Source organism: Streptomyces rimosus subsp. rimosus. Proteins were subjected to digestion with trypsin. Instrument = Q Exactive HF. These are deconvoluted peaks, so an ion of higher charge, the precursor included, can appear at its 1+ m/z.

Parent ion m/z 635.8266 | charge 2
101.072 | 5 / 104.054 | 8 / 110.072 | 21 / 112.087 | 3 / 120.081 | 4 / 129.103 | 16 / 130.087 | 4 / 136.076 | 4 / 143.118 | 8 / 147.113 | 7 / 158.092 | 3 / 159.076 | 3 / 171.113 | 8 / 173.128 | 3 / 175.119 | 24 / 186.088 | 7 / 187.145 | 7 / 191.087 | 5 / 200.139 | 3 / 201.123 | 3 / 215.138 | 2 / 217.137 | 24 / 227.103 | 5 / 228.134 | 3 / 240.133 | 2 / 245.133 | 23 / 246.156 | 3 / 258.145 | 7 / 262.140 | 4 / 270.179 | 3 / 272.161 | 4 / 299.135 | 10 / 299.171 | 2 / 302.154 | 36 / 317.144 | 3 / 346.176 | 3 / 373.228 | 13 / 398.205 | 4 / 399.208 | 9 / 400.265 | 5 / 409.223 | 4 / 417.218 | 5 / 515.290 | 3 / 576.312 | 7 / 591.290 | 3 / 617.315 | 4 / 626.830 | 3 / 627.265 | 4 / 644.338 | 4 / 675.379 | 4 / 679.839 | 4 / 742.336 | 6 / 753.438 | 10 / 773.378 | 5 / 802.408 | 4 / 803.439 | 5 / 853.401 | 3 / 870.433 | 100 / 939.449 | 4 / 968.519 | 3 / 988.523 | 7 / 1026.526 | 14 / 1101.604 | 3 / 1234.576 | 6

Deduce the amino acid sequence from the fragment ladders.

The precursor sits at m/z 635.8266 with charge 2+, so the neutral mass is 1269.639 Da.

y series read C-terminus first; origin at water plus a proton (19.018):
y1 147.113: +128.095 = K
y3 400.265: +253.152 = a gap consistent with P + R
y4 515.290: +115.025 = D
y5 644.338: +129.048 = E
y6 773.378: +129.040 = E
y7 870.433: +97.055 = P
y? 1026.526: +156.093 = a gap consistent with R, or G + V
Remaining mass between the last y ion and MH+: 244.12 = a gap consistent with F + P, or L/I + M

b ions read from the N-terminal end; the starting point is a proton (1.007):
b2 245.133: +244.126 = a gap consistent with F + P, or L/I + M
b3 302.154: +57.021 = G

Between the cleavages of b 302.154 and y 870.433, by the precursor mass: 99.07 = V

What the steps support is <gap 244.126>GVPEED<gap 253.152>K; they leave the rest open.

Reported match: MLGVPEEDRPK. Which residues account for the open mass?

ML accounts for the 244.126 gap (calc. 244.125).
RP accounts for the 253.152 gap (calc. 253.154).
The whole peptide comes to 1269.639 Da, against 1269.639 measured.

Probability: 99%
Peak annotations: 147.113 (y1) | 400.265 (y3) | 515.290 (y4) | 644.338 (y5) | 773.378 (y6) | 870.433 (y7) | 1026.526 (y9) | 245.133 (b2) | 302.154 (b3) | 129.103 (y1-H2O) | 130.087 (y1-NH3) | 853.401 (y7-NH3) | 217.137 (a2) | 626.830 (precursor-H2O^2) | 143.118 (internal LG-CO) | 171.113 (internal LG) | 227.103 (internal PE) | 270.179 (internal LGV) | 104.054 (imm M) | 112.087 (imm R-NH3)